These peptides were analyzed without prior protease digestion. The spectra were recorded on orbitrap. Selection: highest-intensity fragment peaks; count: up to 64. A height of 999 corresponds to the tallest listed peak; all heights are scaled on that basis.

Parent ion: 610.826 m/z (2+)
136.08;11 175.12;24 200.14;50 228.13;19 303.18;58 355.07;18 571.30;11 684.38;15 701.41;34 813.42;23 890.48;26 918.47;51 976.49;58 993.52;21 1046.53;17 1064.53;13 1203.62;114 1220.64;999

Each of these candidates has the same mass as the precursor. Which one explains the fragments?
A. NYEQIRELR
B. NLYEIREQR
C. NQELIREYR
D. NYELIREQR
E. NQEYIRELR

NLYEIREQR (B).

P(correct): 99%
Fragment matches:
136.08: Imm-Y
175.12: y1+
200.14: a2+
228.13: b2+
303.18: y2+
571.30: y4-NH3+
684.38: y5-NH3+
701.41: y5+
813.42: y6-NH3+
890.48: a7+
918.47: b7+
976.49: y7-NH3+
993.52: y7+
1046.53: b8+
1220.64: prec+